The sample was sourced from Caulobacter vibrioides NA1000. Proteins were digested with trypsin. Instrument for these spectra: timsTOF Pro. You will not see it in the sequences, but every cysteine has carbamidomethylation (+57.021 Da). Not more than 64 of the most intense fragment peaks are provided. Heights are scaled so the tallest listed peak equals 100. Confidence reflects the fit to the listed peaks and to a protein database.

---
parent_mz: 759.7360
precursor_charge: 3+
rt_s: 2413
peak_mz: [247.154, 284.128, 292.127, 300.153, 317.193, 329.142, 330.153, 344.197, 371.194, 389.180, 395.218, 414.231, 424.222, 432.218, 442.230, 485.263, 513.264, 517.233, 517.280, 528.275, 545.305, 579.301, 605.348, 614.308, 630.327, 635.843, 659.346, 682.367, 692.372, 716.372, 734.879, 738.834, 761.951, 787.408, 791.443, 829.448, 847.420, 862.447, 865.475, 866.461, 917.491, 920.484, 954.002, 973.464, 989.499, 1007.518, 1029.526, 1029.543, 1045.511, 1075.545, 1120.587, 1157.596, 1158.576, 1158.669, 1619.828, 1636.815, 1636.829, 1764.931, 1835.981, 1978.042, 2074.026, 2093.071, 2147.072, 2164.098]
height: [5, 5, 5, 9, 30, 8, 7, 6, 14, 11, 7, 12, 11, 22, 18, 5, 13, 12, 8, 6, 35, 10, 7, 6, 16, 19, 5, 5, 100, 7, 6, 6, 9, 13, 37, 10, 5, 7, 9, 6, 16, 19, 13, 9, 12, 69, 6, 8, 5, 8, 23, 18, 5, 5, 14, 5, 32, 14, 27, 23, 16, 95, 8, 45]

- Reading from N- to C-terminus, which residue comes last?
  R, that is, arginine.

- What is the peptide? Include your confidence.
  * LADAAAKPQYQISEVFLDAAR - confident

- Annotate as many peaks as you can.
  692.37: y6 | 2093.07: y19 | 1007.52: y9 | 2164.10: y20 | 791.44: y7 | 545.31: y5 | 1636.83: y14 | 317.19: y3 | 1835.98: y16 | 1978.04: y18 | 1120.59: y10 | 432.22: y4 | 635.84: b12++ | 920.48: y8 | 1157.60: b11 | 442.23: b5 | 630.33: internal PQYQI | 1764.93: y15 | 1619.83: y14-NH3 | 371.19: b4 | 954.00: y17++ | 513.26: b6 | 989.50: y9-H2O | 424.22: b5-H2O | 389.18: internal PQY | 579.30: b11++ | 300.15: b3 | 2147.07: y20-NH3 | 1029.54: b10 | 517.28: internal KPQY | 734.88: b14-H2O++ | 866.46: b9 | 528.28: y5-NH3 | 292.13: internal QY

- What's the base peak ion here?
  The ion y6 gives the peak at m/z 692.372; it corresponds to the last 6 residues (FLDAAR), charge 1+.